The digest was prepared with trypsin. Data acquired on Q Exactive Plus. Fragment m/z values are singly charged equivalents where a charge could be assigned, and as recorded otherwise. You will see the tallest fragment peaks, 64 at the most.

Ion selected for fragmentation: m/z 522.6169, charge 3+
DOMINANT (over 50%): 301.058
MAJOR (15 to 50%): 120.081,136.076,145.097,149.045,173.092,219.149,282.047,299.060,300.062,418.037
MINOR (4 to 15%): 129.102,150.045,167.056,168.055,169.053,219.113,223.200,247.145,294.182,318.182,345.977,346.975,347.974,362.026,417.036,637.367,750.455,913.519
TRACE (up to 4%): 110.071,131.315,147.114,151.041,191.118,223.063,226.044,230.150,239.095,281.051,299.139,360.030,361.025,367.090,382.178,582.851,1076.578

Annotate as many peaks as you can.
147.114 -> y1; 637.367 -> y5; 750.455 -> y6; 913.519 -> y7; 1076.578 -> y8; 173.092 -> b2; 129.102 -> y1-H2O; 145.097 -> a2; 318.182 -> internal-AVF; 382.178 -> internal-FAY; 120.081 -> Imm-F; 136.076 -> Imm-Y

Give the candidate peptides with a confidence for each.
TAVFAYYITKFNK 98%

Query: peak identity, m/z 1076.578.
The peak at m/z 1076.578 belongs to y8, i.e. the last 8 residues (YYITKFNK), charge 1+.